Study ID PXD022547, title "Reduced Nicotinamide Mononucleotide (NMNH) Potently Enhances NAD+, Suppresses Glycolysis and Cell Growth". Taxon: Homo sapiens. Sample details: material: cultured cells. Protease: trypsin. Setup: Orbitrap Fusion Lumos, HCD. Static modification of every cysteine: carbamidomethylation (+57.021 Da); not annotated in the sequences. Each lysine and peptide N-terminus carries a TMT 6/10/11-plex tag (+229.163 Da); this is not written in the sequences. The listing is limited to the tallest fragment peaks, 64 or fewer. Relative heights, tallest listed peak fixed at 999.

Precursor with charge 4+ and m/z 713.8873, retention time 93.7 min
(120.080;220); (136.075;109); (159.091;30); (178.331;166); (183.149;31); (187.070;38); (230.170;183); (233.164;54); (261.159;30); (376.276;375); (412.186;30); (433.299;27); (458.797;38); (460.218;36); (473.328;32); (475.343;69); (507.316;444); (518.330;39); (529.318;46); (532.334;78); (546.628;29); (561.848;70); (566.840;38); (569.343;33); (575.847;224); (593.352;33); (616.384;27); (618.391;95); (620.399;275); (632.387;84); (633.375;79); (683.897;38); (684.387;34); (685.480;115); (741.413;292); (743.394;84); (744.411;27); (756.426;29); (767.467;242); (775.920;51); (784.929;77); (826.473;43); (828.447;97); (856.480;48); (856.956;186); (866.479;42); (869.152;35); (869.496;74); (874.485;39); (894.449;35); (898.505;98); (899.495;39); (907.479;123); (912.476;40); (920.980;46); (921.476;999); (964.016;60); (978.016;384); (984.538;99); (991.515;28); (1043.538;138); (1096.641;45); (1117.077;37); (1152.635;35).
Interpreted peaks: y1 = 376.276, y2 = 507.316, y3 = 620.399, y4 = 767.467, y5 = 898.505, b3 = 529.318, b8(2+) = 569.343, b10(2+) = 633.375, b11(2+) = 683.897, b12(2+) = 741.413, b13(2+) = 784.929, b14(2+) = 828.447, b15(2+) = 856.956, b16(2+) = 921.476, b17(2+) = 978.016, b18(2+) = 1043.538, b19(2+) = 1117.077, b13-H2O(2+) = 775.920, b16-H2O(2+) = 912.476, int. GE = 187.070, int. FL-CO = 233.164, int. FL = 261.159, Imm-F = 120.080, whole tag = 230.170
Suggested sequence: GLEPERIIGATDSSGELMFLMK
Chance of being right: 99%
Mods: only the fixed ones
Monoisotopic mass: 2851.5229 Da
Precursor mass error: -1.0 ppm
Cleavages seen: 14 of 21
Protein match: Chromobox protein homolog 1 (CBX1, P83916)
Residues: 116-137
Organism: Homo sapiens
Order not fixed by the main ion series: G1-E3, P4-I8, G9-A10